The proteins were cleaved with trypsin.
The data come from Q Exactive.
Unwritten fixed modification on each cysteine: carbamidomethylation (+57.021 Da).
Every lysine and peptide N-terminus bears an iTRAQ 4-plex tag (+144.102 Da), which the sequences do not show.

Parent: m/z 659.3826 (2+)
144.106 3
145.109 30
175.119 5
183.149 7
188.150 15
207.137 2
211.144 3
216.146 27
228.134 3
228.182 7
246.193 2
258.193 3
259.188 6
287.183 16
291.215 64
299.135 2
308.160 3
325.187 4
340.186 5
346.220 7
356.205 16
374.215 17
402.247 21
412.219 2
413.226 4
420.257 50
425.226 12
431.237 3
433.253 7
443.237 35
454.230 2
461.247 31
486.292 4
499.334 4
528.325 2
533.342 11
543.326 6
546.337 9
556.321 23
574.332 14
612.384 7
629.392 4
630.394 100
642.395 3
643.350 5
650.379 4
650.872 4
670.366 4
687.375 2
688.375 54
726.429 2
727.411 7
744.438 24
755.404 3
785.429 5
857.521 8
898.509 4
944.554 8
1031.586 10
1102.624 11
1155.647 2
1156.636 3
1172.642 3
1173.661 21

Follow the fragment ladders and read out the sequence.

Since the precursor at m/z 659.3826 has charge 2+, its neutral mass is 1316.751 Da.

y fragments, read from the C-terminus, starting with one water and one proton (19.018):
y1 291.215: +272.197 = K(+144.10)
y2 420.257: +129.042 = E
y3 533.342: +113.085 = L/I
y4 630.394: +97.052 = P
y5 744.438: +114.044 = N
y6 857.521: +113.083 = L/I
y7 944.554: +87.033 = S
y8 1031.586: +87.032 = S
y9 1102.624: +71.038 = A
End of the y ladder to MH+: 215.13 = A with the terminal +144.10

b ions: N-terminus first, starting mass one proton (1.007):
b1 216.146: +215.139 = A with the terminal +144.10
b2 287.183: +71.037 = A
b3 374.215: +87.032 = S
b4 461.247: +87.032 = S
b5 574.332: +113.085 = L/I
b6 688.375: +114.043 = N
b7 785.429: +97.054 = P
b8 898.509: +113.080 = L/I
Delta mass, final b ion to full peptide (MH+ minus water): 401.24 = a gap that fits E + K(+144.10) (order open)

AASSLNPIEK, calculated mass 1316.754 Da, is the peptide that was matched. The mass differences alone cannot distinguish L from I.

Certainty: high
Fragment ions: 291.22 [y1]; 420.26 [y2]; 533.34 [y3]; 630.39 [y4]; 744.44 [y5]; 857.52 [y6]; 944.55 [y7]; 1031.59 [y8]; 1102.62 [y9]; 216.15 [b1]; 287.18 [b2]; 374.22 [b3]; 461.25 [b4]; 574.33 [b5]; 688.38 [b6]; 785.43 [b7]; 898.51 [b8]; 402.25 [y2-H2O]; 612.38 [y4-H2O]; 726.43 [y5-H2O]; 727.41 [y5-NH3]; 356.21 [b3-H2O]; 443.24 [b4-H2O]; 556.32 [b5-H2O]; 670.37 [b6-H2O]; 188.15 [a1]; 259.19 [a2]; 346.22 [a3]; 433.25 [a4]; 546.34 [a5]; 650.38 [parent-H2O^2+]; 650.87 [parent-NH3^2+]; 183.15 [int(PI-CO)]; 211.14 [int(PI)]; 228.13 [int(LN)]; 325.19 [int(LNP)]; 340.19 [int(PIE)]; 412.22 [int(SLNP)]; 454.23 [int(NPIE)]; 145.11 [intact tag]